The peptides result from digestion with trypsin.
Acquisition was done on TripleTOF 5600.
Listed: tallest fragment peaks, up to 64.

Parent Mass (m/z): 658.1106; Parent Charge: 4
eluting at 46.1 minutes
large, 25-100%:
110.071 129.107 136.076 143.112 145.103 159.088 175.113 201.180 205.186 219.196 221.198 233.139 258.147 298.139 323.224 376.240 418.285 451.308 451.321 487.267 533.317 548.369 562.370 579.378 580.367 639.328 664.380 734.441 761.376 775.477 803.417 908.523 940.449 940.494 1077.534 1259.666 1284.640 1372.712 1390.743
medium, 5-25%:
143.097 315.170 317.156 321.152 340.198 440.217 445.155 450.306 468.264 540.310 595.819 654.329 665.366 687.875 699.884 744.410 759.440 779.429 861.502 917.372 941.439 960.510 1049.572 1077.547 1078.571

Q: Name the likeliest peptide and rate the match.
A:
  (+304.21)-LDMFEHISLMTLDSLQK(+304.21) - confident

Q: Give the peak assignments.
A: 110.071 is immonium H, 451.321 is y1+, 533.317 is b2+, 579.378 is y2+, 595.819 is b7++, 639.328 is b8++, 761.376 is b10++, 940.494 is b5+, 1077.534 is b6+, 1372.712 is b9-H2O+, 1390.743 is b9+